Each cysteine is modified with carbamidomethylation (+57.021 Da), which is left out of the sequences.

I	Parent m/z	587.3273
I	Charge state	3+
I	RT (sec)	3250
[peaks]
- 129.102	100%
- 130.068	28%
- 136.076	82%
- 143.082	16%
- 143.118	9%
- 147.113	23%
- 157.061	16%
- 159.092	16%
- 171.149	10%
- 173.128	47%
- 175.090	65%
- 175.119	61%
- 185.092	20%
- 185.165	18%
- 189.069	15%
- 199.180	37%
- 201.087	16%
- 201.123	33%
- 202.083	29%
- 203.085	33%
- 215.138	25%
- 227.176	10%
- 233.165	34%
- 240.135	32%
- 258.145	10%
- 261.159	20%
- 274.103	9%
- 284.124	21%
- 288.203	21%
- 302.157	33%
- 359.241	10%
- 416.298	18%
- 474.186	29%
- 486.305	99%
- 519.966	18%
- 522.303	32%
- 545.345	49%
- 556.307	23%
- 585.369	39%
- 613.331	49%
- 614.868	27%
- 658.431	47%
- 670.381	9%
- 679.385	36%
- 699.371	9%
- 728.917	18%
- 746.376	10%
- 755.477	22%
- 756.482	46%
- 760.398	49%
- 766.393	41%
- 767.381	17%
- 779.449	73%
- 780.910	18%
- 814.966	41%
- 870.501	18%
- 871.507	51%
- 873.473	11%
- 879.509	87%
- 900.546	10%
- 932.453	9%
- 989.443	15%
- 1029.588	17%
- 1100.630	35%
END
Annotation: no ion series assigned
Peptide: unassigned
Precursor neutral mass: 1758.960 Da

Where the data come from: Protease used: trypsin. Instrument for these spectra: Q Exactive HF.